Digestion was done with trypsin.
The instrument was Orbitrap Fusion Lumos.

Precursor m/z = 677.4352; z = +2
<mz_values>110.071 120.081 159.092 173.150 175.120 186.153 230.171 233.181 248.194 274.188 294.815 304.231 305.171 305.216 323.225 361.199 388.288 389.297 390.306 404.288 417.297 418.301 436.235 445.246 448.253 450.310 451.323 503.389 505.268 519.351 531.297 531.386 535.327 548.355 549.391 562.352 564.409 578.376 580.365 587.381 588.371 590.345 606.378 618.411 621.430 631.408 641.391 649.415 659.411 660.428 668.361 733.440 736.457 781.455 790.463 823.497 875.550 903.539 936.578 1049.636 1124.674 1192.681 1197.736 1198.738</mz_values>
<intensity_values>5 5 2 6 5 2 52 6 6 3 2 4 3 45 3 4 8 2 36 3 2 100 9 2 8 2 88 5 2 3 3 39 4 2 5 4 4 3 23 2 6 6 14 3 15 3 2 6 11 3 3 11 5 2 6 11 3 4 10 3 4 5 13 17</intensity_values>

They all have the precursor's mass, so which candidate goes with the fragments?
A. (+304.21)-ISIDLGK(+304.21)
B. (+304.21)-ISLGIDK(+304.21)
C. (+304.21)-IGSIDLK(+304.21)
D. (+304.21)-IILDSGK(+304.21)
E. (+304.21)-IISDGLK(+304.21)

Answer: E

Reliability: 99%
Ions assigned:
ion	m/z
b1	418.301
y1	451.323
whole tag	305.216
b2	531.386
a1	390.306
y3	621.430
y5	823.497
b4	733.440
y6	936.578
b5	790.463
a2	503.389
y4	736.457
b6	903.539
y2	564.409
b3	618.411